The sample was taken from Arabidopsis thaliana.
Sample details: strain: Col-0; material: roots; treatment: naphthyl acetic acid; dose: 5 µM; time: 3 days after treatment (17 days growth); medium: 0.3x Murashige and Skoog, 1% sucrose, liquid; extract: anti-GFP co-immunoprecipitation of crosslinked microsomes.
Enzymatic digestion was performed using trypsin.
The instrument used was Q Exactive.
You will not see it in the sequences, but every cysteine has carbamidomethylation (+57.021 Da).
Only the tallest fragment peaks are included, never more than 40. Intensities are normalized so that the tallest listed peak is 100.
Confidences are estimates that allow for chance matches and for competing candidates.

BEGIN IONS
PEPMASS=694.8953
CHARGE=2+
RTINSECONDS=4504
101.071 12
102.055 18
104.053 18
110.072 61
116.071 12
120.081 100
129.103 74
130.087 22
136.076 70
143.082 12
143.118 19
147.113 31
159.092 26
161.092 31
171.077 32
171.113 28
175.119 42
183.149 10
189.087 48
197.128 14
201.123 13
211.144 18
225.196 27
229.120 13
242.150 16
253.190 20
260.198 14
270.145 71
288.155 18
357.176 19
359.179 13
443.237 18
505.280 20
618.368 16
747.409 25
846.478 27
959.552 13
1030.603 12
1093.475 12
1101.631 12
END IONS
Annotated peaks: 129.103 (y1-H2O), 270.145 (b3-H2O), 189.087 (b2), 171.077 (b2-H2O), 161.092 (a2), 147.113 (y1), 846.478 (y7), 747.409 (y6), 130.087 (y1-NH3), 505.280 (y4), 357.176 (int ELN), 104.053 (immonium M), 102.055 (immonium E), 288.155 (b3), 618.368 (y5), 242.150 (int VAA), 260.198 (y2), 959.552 (y8), 1101.631 (y10), 1030.603 (y9)
Proposed peptides:
- TSVAALVELNMLK (confident, 99%)
Calculated mass: 1387.7745 Da
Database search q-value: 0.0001
Precursor neutral mass: 1387.776 Da
Residues the ladder does not order: T1-S2, N10-M11